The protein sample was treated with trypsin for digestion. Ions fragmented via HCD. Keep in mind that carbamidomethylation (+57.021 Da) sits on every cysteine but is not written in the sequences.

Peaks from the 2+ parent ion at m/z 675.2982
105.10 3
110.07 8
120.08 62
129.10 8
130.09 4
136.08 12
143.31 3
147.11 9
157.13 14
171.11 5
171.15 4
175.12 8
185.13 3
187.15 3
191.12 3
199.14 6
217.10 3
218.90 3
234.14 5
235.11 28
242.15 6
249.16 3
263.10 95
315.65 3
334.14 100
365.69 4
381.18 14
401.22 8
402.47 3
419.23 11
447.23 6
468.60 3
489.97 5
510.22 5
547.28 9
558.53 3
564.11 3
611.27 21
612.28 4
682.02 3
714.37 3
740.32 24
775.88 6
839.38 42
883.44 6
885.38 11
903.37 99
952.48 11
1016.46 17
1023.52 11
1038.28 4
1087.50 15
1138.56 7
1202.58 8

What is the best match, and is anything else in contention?
FDAIYETEM[Oxidation]SK
Match probability: 99%
Lower-ranked matches: none

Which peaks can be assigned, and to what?
120.08: Imm-F, 129.10: y(1)-H2O, 130.09: y(1)-NH3, 136.08: Imm-Y, 147.11: y(1), 157.13: int. AI-CO, 185.13: int. AI, 234.14: y(2), 235.11: a(2), 263.10: b(2), 334.14: b(3), 381.18: y(3), 510.22: y(4), 611.27: y(5), 740.32: y(6), 839.38: y(7)-CH4SO, 903.37: y(7), 1016.46: y(8), 1087.50: y(9)

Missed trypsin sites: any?
No missed sites.

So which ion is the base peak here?
You are looking at b(3) at m/z 334.14, which corresponds to the first 3 residues (FDA), charge 1+.

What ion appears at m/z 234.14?
Peak m/z 234.14 -> y(2): the last 2 residues (SK), charge 1+.